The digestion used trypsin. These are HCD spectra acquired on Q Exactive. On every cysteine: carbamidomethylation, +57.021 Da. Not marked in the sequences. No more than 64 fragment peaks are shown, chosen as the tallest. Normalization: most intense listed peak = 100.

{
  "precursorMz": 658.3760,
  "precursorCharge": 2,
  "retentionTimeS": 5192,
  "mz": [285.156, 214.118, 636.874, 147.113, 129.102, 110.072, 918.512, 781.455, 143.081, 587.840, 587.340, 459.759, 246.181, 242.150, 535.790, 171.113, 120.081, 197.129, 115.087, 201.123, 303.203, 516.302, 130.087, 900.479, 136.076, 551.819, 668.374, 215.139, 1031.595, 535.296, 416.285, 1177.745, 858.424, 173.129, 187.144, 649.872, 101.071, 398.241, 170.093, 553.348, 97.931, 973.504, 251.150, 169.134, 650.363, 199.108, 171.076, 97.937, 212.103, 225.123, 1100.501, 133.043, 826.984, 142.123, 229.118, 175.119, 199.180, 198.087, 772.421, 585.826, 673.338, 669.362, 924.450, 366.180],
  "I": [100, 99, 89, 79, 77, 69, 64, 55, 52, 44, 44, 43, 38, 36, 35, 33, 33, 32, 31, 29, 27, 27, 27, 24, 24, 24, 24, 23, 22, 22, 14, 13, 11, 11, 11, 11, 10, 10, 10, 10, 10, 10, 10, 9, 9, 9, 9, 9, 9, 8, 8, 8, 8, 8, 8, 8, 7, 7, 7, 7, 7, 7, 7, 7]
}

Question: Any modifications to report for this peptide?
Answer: Yes, modified as follows: carbamylation on the N-terminus.

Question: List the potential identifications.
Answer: (carb)-VAALHLDHLGVK (90%)

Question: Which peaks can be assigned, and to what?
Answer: y1+ +K at 147.113 | y2+ +V at 246.181 | y3+ +G at 303.203 | y4+ +L at 416.285 | y5+ +H at 553.348 | y6+ +D at 668.374 | y7+ +L at 781.455 | y8+ +H at 918.512 | y8++ at 459.759 | y9+ +L at 1031.595 | y9++ at 516.302 | y10++ +A at 551.819 | y11++ +A at 587.340 | b1+ +(carb)-V at 143.081 | b2+ +A at 214.118 | b3+ +A at 285.156 | b4+ +L at 398.241 | b5+ +H at 535.296 | b8+ +LDH at 900.479 | b10++ +LG at 535.790 | y1-H2O+ at 129.102 | y1-NH3+ at 130.087 | y6-H2O+ at 650.363 | a1+ at 115.087 | precursor-NH3++ at 649.872 | int. LG at 171.113 | int. LD-CO at 201.123 | int. LD at 229.118 | int. LH at 251.150 | int. HLD at 366.180 | imm H at 110.072 | y11++ iso1 at 587.840

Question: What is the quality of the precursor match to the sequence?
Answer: theoretical_mz=658.3777; error=-2.6 ppm.

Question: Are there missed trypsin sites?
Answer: Count: 0.